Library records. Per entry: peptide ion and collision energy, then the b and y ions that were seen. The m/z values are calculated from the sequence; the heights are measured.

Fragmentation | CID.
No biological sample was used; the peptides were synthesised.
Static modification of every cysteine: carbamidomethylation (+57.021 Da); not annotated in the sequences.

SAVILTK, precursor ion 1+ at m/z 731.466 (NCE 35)
248.160=20 [y2];
258.145=63 [b3];
361.245=72 [y3];
371.229=100 [b4];
474.329=65 [y4];
484.313=63 [b5];
573.397=19 [y5];
585.361=47 [b6];
644.434=2 [y6]

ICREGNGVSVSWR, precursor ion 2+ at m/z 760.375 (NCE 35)
274.122=32 [b2];
361.198=18 [y2];
367.203=5 [y6^2];
394.179=5 [b7^2];
430.223=27 [b3];
443.714=14 [b8^2];
448.230=55 [y3];
481.246=5 [y9^2];
487.230=18 [b9^2];
545.767=5 [y10^2];
547.299=32 [y4];
559.266=45 [b4];
580.280=9 [b11^2];
616.287=27 [b5];
623.818=50 [y11^2];
634.331=77 [y5];
673.320=23 [b12^2];
703.833=36 [y12^2];
730.330=68 [b6];
733.399=50 [y6];
787.352=27 [b7];
790.421=59 [y7];
886.420=45 [b8];
904.464=23 [y8];
961.485=100 [y9];
973.452=32 [b9];
1072.520=82 [b10];
1090.528=91 [y10];
1159.552=36 [b11];
1345.632=77 [b12]

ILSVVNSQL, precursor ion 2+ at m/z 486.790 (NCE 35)
227.175=50 [b2];
260.160=20 [y2];
347.193=70 [y3];
413.276=30 [b4];
461.235=100 [y4];
512.344=90 [b5];
560.304=40 [y5];
626.387=60 [b6];
713.419=10 [b7];
746.404=30 [y7];
841.478=80 [b8]